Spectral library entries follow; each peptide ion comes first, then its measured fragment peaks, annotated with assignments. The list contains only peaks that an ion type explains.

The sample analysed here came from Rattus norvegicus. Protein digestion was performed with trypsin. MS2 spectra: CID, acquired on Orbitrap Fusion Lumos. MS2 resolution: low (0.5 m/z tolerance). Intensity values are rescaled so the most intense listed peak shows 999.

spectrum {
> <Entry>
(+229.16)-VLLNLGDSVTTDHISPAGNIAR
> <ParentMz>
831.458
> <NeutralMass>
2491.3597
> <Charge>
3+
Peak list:
518.5 / 119 [y10(2+)]
669.5 / 159 [b4]
698.4 / 323 [y7]
699.4 / 123 [y7 isotope]
770.2 / 209 [y15(2+)]
782.5 / 129 [b5]
785.5 / 999 [y8]
786.4 / 315 [y8 isotope]
798.2 / 613 [b13(2+)]
854.7 / 255 [b14(2+)]
889.2 / 160 [b15-18(2+)]
897.9 / 160 [b15(2+)]
898.5 / 449 [y9]
899.6 / 103 [y9 isotope]
954.6 / 232 [b7]
955.7 / 92 [b7 isotope]
1035.6 / 140 [y10]
1036.7 / 88 [y10 isotope]
1067.9 / 102 [b19(2+)]
1082.9 / 88 [y21(2+)]
1140.7 / 97 [b9]
1159.9 / 112 [b21(2+)]
1457.9 / 194 [b12]
1458.9 / 124 [b12 isotope]
}
Confidence: near certain, 99%

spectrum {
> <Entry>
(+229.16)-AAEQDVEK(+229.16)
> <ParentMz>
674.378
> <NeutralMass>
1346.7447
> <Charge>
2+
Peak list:
301.2 / 133 [b1]
372.2 / 135 [b2]
376.2 / 359 [y1]
473.3 / 81 [a3]
501.3 / 315 [b3]
505.3 / 190 [y2]
601.3 / 64 [a4]
604.4 / 933 [y3]
629.3 / 187 [b4]
630.3 / 69 [b4 isotope]
665.5 / 475 [precursor-18(2+)]
719.3 / 182 [y4]
744.4 / 999 [b5]
829.5 / 57 [y5-18]
830.4 / 84 [y5-17]
843.3 / 161 [b6]
847.4 / 225 [y5]
972.5 / 332 [b7]
976.5 / 186 [y6]
1047.6 / 294 [y7]
}
Confidence: near certain, 99%

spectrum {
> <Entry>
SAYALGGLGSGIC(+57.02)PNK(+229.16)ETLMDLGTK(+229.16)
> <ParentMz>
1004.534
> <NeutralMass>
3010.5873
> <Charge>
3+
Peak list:
376.3 / 93 [y1]
534.3 / 146 [y3]
733.4 / 131 [b8]
772.4 / 101 [b9-18]
859.4 / 106 [b10-18]
893.4 / 96 [y6]
903.2 / 531 [y12(2+)]
916.4 / 112 [b11-18]
983.2 / 885 [y13(2+)]
1039.8 / 198 [y14(2+)]
1060.1 / 137 [b19(2+)]
1068.1 / 332 [y15(2+)]
1111.8 / 480 [y16(2+)]
1125.9 / 111 [b20(2+)]
1131.4 / 136 [y17-18(2+)]
1140.3 / 999 [y17(2+)]
1183.2 / 95 [b21(2+)]
1189.7 / 93 [b13-18]
1197.0 / 182 [y18(2+)]
1207.6 / 146 [b13]
1225.4 / 328 [y19(2+)]
1240.0 / 262 [b22(2+)]
1253.9 / 594 [y20(2+)]
1318.8 / 225 [b24(2+)]
}
Confidence: near certain, 99%